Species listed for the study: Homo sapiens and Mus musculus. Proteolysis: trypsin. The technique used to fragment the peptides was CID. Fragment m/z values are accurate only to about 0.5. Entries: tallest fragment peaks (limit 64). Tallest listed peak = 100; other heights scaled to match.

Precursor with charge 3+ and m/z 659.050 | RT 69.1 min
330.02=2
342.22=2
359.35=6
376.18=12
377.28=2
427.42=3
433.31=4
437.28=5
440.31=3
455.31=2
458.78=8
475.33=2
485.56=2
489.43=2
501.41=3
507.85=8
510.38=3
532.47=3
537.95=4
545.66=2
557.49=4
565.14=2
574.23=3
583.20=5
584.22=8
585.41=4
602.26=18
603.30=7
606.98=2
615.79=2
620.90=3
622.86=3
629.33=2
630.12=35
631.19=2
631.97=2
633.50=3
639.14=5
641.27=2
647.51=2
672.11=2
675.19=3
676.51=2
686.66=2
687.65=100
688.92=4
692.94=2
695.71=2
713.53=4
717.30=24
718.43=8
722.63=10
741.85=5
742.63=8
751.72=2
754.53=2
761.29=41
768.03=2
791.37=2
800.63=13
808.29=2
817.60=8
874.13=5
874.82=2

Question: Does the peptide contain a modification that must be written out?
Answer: Yes, the peptide bears a TMT 6/10/11-plex tag on K9 and a TMT 6/10/11-plex tag on K13.

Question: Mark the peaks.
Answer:
ion	m/z
y1	376.18
y4	717.30
y8 2+	687.65
y8 3+	458.78
y9 2+	761.29
y9 3+	507.85
y10 2+	817.60
y11 2+	874.13
b4	455.31
b5	602.26
b9 2+	630.12
b11 2+	742.63
b12 2+	800.63
b4-H2O	437.28
y1 isotope	377.28
y4 isotope	718.43

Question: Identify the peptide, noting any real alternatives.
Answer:
1) EVLLFPAMK[+229.1629]PEDK[+229.1629] | confident, 99%